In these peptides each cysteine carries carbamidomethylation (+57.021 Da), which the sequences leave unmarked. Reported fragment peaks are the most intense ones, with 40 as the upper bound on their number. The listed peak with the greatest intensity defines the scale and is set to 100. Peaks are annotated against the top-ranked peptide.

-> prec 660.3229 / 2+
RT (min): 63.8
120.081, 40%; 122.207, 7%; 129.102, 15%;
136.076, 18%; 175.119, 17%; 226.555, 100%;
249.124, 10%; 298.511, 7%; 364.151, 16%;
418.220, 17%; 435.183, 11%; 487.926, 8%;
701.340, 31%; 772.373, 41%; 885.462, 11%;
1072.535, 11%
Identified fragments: y1 at 175.119; y3 at 418.220; y6 at 701.340; y7 at 772.373; y8 at 885.462; b2 at 249.124; b3 at 364.151; b4 at 435.183; F immonium at 120.081
Matches:
1. FTDAIAPADWGR (almost certain)
Theoretical neutral mass: 1318.6306 Da; Mass error: +0.5 ppm; Share of listed intensity explained: 54%; Backbone bonds with an ion: 7 of 11; Precursor neutral mass: 1318.631 Da; Order taken from the database: F1-T2, P7-D9, W10-G11

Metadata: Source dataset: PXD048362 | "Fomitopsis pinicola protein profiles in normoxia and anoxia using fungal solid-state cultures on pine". Taxon: Fomitopsis pinicola. Proteins run briefly into SDS-PAGE, excised as a single band, trypsin digested; peptides analysed by LC-MS/MS on an Orbitrap (Q-Exactive HF / Exploris 480). Enzyme: trypsin. Acquisition was done on Orbitrap Exploris 480.